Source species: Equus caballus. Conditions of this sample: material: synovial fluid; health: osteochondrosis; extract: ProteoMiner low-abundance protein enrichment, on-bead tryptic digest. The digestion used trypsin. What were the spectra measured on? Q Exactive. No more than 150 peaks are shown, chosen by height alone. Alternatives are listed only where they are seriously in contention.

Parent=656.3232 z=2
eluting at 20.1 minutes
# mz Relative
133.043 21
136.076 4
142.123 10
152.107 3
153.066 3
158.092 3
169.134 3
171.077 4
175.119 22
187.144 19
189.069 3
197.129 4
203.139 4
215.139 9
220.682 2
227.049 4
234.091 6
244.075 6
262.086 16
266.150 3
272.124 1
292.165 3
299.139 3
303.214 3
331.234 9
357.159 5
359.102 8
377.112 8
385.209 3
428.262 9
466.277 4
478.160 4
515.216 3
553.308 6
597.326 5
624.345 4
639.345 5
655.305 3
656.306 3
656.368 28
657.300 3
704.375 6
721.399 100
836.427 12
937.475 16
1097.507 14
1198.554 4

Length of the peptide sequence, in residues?
A total of 11 residues.

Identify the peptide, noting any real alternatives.
ITC[Carbamidomethyl]TDPASYKR (99%)

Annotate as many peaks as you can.
175.12: y1 | 303.21: y2 | 466.28: y3 | 553.31: y4 | 624.35: y5 | 721.40: y6 | 836.43: y7 | 937.48: y8 | 1097.51: y9 | 1198.55: y10 | 215.14: b2 | 158.09: y1-NH3 | 704.38: y6-NH3 | 197.13: b2-H2O | 357.16: b3-H2O | 187.14: a2 | 234.09: int(TC[Carbamidomethyl]-CO) | 244.08: int(TC[Carbamidomethyl]-H2O) | 262.09: int(TC[Carbamidomethyl]) | 292.17: int(YK) | 359.10: int(C[Carbamidomethyl]TD-H2O) | 377.11: int(C[Carbamidomethyl]TD) | 478.16: int(TC[Carbamidomethyl]TD) | 133.04: imm C(cam) | 136.08: imm Y

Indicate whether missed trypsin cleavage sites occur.
1: after K10.

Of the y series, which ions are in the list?
y1, y2, y3, y4, y5, y6, y7, y8, y9 and y10.

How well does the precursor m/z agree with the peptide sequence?
With a calculated m/z of 656.3217, the error comes to +2.3 ppm.